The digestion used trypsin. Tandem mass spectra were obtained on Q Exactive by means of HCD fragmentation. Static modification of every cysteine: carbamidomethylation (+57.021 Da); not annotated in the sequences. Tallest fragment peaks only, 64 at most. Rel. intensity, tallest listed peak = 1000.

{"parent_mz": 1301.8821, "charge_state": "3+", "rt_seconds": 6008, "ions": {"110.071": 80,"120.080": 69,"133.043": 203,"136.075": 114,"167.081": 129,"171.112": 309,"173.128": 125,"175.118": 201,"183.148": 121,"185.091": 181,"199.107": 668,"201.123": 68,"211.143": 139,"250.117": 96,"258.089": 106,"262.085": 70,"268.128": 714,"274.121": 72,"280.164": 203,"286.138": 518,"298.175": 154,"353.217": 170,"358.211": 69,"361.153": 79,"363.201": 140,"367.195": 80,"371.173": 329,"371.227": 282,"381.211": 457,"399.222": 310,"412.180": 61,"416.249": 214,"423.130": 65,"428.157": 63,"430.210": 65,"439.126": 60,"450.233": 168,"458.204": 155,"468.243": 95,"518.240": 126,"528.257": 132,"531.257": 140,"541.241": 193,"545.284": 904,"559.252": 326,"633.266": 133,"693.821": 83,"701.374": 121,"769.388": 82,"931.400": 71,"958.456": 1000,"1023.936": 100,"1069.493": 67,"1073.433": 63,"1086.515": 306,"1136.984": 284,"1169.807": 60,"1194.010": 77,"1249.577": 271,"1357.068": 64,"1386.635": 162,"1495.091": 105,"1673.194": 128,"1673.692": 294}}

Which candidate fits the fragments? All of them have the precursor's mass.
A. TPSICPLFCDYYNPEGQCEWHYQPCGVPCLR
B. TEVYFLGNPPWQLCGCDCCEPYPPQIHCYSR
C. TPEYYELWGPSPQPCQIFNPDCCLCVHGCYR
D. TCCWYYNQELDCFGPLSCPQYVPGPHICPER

Answer: A
Per candidate, the matched b and y ions number 19 for A, 1 for B, 2 for C and 2 for D.

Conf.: 99%
Fragment assignments:
mz,ion
110.07,imm H
120.08,imm F
133.04,imm C(cam)
136.08,imm Y
167.08,internal-PS-H2O
171.11,a(2)
173.13,internal-SI-CO
175.12,y(1)
183.15,internal-PL-CO
185.09,internal-PS
199.11,b(2)
201.12,internal-SI
211.14,internal-PL
258.09,internal-CP
268.13,b(3)-H2O
274.12,internal-IC
280.16,internal-PSI-H2O
286.14,b(3)
298.18,internal-PSI
358.21,internal-PLF
361.15,internal-SIC
371.17,internal-ICP
371.23,a(4)
381.21,b(4)-H2O
399.22,b(4)
412.18,internal-PEGQ
423.13,internal-FCD
439.13,internal-CDY
458.20,internal-PSIC
518.24,internal-CPLF
528.26,y(4)-NH3
531.26,a(5)
541.24,b(5)-H2O
545.28,y(4)
559.25,b(5)
633.27,internal-PLFCD
693.82,y(11)^2
701.37,y(6)
769.39,b(7)
931.40,y(14)^2
958.46,y(8)
1023.94,y(16)^2
1069.49,y(9)-NH3
1086.52,y(9)
1136.98,y(18)^2
1194.01,y(19)^2
1249.58,y(10)
1357.07,y(21)^2
1386.64,y(11)
1673.19,y(26)^2
1673.69,y(26)^2 M+1